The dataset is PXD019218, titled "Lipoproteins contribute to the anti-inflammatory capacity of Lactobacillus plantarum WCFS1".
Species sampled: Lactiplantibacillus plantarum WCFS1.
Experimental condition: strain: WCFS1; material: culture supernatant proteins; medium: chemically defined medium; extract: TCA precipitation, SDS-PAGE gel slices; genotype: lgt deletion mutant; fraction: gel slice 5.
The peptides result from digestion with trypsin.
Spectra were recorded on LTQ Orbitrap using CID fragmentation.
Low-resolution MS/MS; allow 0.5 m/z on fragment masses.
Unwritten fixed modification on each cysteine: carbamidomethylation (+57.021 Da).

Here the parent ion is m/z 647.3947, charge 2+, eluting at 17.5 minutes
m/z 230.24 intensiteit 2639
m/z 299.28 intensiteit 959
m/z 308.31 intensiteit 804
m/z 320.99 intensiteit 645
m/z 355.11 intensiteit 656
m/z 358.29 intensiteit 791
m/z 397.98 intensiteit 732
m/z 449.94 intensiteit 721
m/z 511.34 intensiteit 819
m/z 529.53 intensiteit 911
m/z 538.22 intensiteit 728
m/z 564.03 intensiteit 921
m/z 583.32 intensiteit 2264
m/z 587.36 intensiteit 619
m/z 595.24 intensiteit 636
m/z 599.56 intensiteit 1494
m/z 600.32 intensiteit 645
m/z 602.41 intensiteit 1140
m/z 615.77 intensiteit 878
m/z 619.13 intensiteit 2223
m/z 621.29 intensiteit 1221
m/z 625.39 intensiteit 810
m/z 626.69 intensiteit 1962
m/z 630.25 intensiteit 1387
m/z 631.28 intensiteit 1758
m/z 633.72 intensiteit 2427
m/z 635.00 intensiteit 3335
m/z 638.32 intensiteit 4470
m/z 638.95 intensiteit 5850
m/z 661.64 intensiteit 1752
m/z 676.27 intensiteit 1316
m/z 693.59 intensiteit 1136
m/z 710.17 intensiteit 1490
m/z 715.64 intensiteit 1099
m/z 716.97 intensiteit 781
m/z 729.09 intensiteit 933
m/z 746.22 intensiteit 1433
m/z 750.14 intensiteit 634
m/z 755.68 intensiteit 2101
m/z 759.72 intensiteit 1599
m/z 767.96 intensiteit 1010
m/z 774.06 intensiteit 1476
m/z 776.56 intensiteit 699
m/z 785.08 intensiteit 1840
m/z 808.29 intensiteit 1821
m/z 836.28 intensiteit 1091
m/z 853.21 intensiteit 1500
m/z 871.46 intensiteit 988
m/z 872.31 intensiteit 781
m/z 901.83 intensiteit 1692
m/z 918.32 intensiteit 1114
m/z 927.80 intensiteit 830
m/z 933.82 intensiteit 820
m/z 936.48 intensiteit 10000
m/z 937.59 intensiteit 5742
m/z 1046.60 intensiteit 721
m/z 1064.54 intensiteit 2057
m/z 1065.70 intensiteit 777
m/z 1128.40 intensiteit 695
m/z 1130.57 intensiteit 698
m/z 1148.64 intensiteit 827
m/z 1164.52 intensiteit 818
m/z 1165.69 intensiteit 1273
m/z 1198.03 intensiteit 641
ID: KTKPYTLTLTK
Est. probability: 0.99
Modifications: none | Precursor mass error: +3.4 ppm | Matched intensity: 33% | Bonds covered: 4 of 10 | Protein's organism: Lactiplantibacillus plantarum
Fragment assignments:
936.48 → y8
937.59 → y8 13C
638.32 → prec-H2O²⁺
230.24 → b2
583.32 → y10²⁺
1064.54 → y9
676.27 → y6
1165.69 → y10
1148.64 → y10-NH3
358.29 → b3
1065.70 → y9 13C
1130.57 → b10-NH3